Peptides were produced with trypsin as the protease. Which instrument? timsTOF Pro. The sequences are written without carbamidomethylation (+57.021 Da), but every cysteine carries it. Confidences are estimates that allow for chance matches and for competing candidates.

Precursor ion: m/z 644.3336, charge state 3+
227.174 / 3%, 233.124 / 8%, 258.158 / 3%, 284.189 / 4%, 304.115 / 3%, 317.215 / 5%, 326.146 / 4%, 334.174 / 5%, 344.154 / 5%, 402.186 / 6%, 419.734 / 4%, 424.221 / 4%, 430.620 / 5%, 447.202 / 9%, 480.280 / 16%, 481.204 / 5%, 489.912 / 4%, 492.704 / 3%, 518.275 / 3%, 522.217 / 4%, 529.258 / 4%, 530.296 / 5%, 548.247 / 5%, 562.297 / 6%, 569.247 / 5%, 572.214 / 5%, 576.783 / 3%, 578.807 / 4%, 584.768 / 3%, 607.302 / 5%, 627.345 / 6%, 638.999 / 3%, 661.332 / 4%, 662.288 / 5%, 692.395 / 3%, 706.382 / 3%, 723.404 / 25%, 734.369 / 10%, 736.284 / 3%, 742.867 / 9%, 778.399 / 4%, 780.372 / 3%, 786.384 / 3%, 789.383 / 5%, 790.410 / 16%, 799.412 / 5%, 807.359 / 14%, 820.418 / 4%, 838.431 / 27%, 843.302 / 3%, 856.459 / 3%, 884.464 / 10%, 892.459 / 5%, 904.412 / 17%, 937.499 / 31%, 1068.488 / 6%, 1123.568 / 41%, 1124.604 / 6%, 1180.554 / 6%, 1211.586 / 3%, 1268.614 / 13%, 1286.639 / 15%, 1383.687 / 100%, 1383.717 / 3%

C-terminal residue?
Lysine, written K.

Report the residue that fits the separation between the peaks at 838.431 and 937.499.
It works out to 99.068, which fits valine (V) (residue mass 99.068).

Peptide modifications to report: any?
None to report.

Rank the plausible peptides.
1) YGILTPYWVDKDYIGK, probability 99%

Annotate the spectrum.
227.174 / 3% int. IL, 233.124 / 8% ?, 258.158 / 3% ?, 284.189 / 4% ?, 304.115 / 3% ?, 317.215 / 5% y3, 326.146 / 4% ?, 334.174 / 5% b3, 344.154 / 5% ?, 402.186 / 6% ?, 419.734 / 4% ?, 424.221 / 4% ?, 430.620 / 5% ?, 447.202 / 9% int. PYW, 480.280 / 16% y4, 481.204 / 5% ?, 489.912 / 4% ?, 492.704 / 3% ?, 518.275 / 3% ?, 522.217 / 4% int. DKDY, 529.258 / 4% ?, 530.296 / 5% b5-H2O, 548.247 / 5% int. TPYW, 562.297 / 6% y9^2, 569.247 / 5% ?, 572.214 / 5% ?, 576.783 / 3% ?, 578.807 / 4% ?, 584.768 / 3% ?, 607.302 / 5% ?, 627.345 / 6% b6-H2O, 638.999 / 3% ?, 661.332 / 4% ?, 662.288 / 5% ?, 692.395 / 3% ?, 706.382 / 3% y6-NH3, 723.404 / 25% y6, 734.369 / 10% y12-NH3^2, 736.284 / 3% ?, 742.867 / 9% y12^2, 778.399 / 4% ?, 780.372 / 3% ?, 786.384 / 3% ?, 789.383 / 5% ?, 790.410 / 16% b7-H2O, 799.412 / 5% y13^2, 807.359 / 14% ?, 820.418 / 4% y7-H2O, 838.431 / 27% y7, 843.302 / 3% ?, 856.459 / 3% ?, 884.464 / 10% y15^2, 892.459 / 5% ?, 904.412 / 17% ?, 937.499 / 31% y8, 1068.488 / 6% ?, 1123.568 / 41% y9, 1124.604 / 6% ?, 1180.554 / 6% ?, 1211.586 / 3% ?, 1268.614 / 13% y10-H2O, 1286.639 / 15% y10, 1383.687 / 100% y11, 1383.717 / 3% ?

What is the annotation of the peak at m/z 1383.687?
m/z 1383.687 is identified as y11, representing the last 11 residues (PYWVDKDYIGK), charge 1+.